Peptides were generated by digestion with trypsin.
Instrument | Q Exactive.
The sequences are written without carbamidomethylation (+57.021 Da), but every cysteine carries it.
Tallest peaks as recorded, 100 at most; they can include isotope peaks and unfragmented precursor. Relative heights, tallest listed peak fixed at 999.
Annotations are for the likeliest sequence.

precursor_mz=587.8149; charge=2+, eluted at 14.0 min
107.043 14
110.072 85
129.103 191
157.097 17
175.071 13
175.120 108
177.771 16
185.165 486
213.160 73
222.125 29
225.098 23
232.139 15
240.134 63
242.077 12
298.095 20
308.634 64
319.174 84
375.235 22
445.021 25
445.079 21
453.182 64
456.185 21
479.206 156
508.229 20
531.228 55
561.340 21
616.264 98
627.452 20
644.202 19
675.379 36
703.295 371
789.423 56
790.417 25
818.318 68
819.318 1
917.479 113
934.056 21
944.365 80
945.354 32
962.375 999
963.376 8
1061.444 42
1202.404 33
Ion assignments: 175.120 (y(1) +R), 375.235 (y(3) +TV), 561.340 (y(5) +SV), 675.379 (y(6) +N), 789.423 (y(7) +N), 917.479 (y(8) +Q), 240.134 (b(2)-18)
Rank 1: EKQNNSVTVR - fairly confident
Mods: none
Theoretical neutral mass: 1173.6102 Da
Intensity explained: 11%
Cleavages seen: 6 of 9
Neutral mass: 1173.615 Da
Order not shown by the fragments: E1-K2, S6-V7, T8-V9